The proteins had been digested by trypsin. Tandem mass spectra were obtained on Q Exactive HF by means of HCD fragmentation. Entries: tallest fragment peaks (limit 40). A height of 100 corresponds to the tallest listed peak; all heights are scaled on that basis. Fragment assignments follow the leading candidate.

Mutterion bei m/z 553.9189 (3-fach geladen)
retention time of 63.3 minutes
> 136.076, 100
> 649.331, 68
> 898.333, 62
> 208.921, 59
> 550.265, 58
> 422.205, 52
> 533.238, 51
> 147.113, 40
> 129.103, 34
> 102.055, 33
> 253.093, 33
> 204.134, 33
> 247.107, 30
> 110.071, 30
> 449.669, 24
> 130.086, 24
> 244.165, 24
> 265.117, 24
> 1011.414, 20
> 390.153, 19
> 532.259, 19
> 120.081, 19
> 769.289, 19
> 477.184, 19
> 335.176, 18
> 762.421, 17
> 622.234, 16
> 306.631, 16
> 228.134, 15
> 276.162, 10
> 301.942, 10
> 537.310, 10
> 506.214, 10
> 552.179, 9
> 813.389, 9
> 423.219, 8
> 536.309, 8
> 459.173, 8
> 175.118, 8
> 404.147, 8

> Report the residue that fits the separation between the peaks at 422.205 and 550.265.
The peaks are 128.060 apart, matching glutamine (Q) with residue mass 128.059.

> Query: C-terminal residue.
Lysine (K)

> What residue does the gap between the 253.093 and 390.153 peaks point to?
A residue mass of 137.059, that of histidine (H), matches the observed gap of 137.060.

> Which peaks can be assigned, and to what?
y1 (147.113) | y2 (204.134) | y3 (335.176) | y4 (422.205) | y5 (550.265) | y6 (649.331) | y7 (762.421) | b2 (253.093) | b3 (390.153) | b4 (477.184) | b6 (769.289) | b7 (898.333) | b7(2+) (449.669) | b8 (1011.414) | b8(2+) (506.214) | y1-H2O (129.103) | y1-NH3 (130.086) | y5-H2O (532.259) | y5-NH3 (533.238) | b4-H2O (459.173) | b5-H2O (622.234) | internal-VQ (228.134) | imm(E) (102.055) | imm(H) (110.071) | imm(Y) (136.076)

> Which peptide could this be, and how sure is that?
DHHSYEELVQSMGK, confident, 99%

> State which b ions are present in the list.
b2, b3, b4, b6, b7 and b8.

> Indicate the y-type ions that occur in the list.
y1, y2, y3, y4, y5, y6 and y7.

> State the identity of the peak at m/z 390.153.
At m/z 390.153 the ion is b3, which denotes the first 3 residues (DHH), charge 1+.